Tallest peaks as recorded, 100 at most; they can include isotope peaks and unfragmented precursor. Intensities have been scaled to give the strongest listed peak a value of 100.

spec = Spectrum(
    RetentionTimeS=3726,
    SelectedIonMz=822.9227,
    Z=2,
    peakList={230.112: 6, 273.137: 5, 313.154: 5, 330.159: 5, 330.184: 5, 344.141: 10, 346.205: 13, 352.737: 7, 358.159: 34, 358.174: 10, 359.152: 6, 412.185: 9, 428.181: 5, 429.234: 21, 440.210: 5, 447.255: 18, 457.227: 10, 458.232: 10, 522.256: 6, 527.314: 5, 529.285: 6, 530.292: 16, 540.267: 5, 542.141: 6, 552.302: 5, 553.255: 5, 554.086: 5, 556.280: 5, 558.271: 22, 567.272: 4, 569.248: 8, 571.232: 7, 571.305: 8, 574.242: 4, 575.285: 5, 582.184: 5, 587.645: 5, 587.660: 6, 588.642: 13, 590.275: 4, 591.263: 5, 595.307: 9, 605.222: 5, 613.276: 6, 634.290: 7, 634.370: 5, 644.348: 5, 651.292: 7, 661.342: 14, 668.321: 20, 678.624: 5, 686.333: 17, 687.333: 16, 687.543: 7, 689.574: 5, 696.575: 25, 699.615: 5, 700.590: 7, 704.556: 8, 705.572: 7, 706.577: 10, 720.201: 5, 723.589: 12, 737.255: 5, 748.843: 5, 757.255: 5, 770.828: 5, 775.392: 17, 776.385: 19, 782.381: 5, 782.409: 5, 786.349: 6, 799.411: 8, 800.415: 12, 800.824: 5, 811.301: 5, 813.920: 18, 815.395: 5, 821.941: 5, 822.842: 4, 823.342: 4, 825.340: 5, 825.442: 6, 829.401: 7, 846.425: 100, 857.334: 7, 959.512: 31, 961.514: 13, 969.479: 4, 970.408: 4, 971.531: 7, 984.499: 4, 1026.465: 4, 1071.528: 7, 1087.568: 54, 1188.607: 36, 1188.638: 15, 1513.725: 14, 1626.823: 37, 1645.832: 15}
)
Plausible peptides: {"LDEVTQLANDVTAQK": "99%"}
PTMs: none; Error: -3.5 ppm; Intensity explained: 48%; Backbone bonds with an ion: 9 of 14; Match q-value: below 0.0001; Neutral mass: 1643.831 Da; Residues the ladder does not order: L1-E3, D10-V11, A13-K15
Assigned peaks: 230.112: int. TQ | 344.141: int. DEV | 346.205: y3 | 358.159: b3 | 429.234: a4 | 447.255: y4 | 457.227: b4 | 540.267: b5-H2O | 558.271: b5 | 644.348: y12++ | 661.342: y6 | 668.321: b6-H2O | 686.333: b6 | 687.333: b6 M+1 | 775.392: y7 | 782.381: b7-NH3 | 799.411: b7 | 813.920: prec-H2O++ | 829.401: y8-NH3 | 846.425: y8 | 959.512: y9 | 984.499: b9 | 1087.568: y10 | 1188.607: y11 | 1513.725: y14-H2O

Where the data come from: The biological source of the sample is Bos taurus. Pools of 4 embryos lysed and digested with trypsin/LysC using the PreOmics iST kit; one embryo equivalent loaded on an Aurora C18 column, 120 min nanoElute gradient, timsTOF Pro PASEF DDA, spectral-count label-free quantification. Digestion: trypsin. MS/MS acquired on timsTOF.